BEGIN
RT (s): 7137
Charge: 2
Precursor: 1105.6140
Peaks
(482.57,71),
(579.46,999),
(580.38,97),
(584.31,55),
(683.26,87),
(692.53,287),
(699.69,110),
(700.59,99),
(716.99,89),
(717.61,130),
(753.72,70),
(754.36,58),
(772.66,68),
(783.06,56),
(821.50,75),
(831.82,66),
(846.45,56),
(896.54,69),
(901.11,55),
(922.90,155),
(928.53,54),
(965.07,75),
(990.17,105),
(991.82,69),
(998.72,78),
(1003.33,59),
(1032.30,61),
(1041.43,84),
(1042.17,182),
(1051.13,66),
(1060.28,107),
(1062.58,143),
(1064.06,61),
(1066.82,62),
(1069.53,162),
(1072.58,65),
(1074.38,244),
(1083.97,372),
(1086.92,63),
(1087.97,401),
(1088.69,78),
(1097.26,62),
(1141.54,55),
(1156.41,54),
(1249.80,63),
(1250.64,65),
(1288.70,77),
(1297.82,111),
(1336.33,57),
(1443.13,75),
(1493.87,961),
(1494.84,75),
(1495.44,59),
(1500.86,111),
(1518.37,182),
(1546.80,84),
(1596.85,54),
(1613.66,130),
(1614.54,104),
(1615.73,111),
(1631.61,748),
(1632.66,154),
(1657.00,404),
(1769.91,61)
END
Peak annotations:
y4	482.57
y5	579.46
y5 M+1	580.38
y6	692.53
b6	717.61
y7	821.50
b8-NH3	896.54
y8	922.90
y9	1069.53
b10	1141.54
b11	1288.70
y11	1297.82
y13	1493.87
y13 M+1	1494.84
b13-H2O	1500.86
y14	1657.00
y15	1769.91
Best candidate: VVNQLYPVDLFTELPPPIR - 0.99
Modified residues: none; Formula: C105H164N24O28; Calculated mass: 2209.2147 Da; Share of listed intensity explained: 42%; Cleavages seen: 10 of 18; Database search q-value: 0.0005; Organism: Saccharomyces cerevisiae

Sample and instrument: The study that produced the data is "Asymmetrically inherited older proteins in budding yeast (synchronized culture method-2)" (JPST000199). Taxon: Saccharomyces cerevisiae. Recorded for this sample: run type: fraction series; material: mother cells; time: one synchronized cell cycle from virgin G1 cells; fraction: 4. Enzymatic digestion was performed using trypsin. The instrument was LTQ Orbitrap. Fragment m/z values are accurate only to about 0.5.